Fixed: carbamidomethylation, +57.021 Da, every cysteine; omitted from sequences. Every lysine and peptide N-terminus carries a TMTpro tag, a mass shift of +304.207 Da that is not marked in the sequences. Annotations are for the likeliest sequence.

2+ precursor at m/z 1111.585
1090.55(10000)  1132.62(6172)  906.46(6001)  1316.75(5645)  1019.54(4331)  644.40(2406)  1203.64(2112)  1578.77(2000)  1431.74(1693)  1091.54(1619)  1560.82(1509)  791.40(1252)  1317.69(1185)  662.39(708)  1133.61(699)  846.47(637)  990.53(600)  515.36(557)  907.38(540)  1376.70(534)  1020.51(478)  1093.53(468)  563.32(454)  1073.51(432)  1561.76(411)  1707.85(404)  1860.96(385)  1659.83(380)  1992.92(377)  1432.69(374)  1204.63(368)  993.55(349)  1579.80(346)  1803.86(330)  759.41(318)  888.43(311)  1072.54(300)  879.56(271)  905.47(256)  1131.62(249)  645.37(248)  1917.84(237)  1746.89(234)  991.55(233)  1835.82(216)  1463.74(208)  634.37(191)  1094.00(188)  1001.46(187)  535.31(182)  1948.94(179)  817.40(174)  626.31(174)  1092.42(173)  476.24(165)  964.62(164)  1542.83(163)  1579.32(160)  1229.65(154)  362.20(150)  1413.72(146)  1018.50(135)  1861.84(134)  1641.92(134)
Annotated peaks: 362.20 -> b1, 476.24 -> b3, 515.36 -> y4, 563.32 -> b4, 644.40 -> y5 or b5-H2O, 662.39 -> b5, 759.41 -> y6, 791.40 -> b6, 846.47 -> y7, 888.43 -> b7-H2O, 906.46 -> b7, 907.38 -> b7 iso1, 993.55 -> y8, 1019.54 -> b8, 1020.51 -> b8 iso1, 1072.54 -> y9-H2O, 1073.51 -> y9-NH3, 1090.55 -> y9, 1091.54 -> y9 iso1, 1132.62 -> b9, 1133.61 -> b9 iso1, 1203.64 -> y10, 1204.63 -> y10 iso1, 1229.65 -> b10, 1316.75 -> y11, 1317.69 -> y11 iso1, 1376.70 -> b11, 1413.72 -> y12-H2O, 1431.74 -> y12, 1432.69 -> y12 iso1, 1463.74 -> b12, 1542.83 -> y13-H2O, 1560.82 -> y13, 1561.76 -> y13 iso1, 1578.77 -> b13, 1659.83 -> y14, 1707.85 -> b14, 1746.89 -> y15, 1803.86 -> y16, 1835.82 -> b15, 1860.96 -> y17, 1861.84 -> y17 iso1, 1948.94 -> b16
Putative peptide: GGGSVEDLLPFSDEQLVR (firm)
Molecular formula: C91[13C]7H157N23[15N]2O33 | Theoretical neutral mass: 2221.1551 Da | Protein: Exodeoxyribonuclease 7 large subunit (xseA, A0A291QFH6) | Protein positions: 209-226 | Observed mass: 2221.155 Da | Order not shown by the fragments: V17-R18

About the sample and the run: The specimen is from Streptomyces formicae. Conditions of this sample: material: whole-cell biomass; medium: SFM agar; time: 5 days growth. The proteins were cleaved with trypsin. Acquired on Orbitrap Eclipse with CID. Low-resolution MS/MS; allow 0.5 m/z on fragment masses.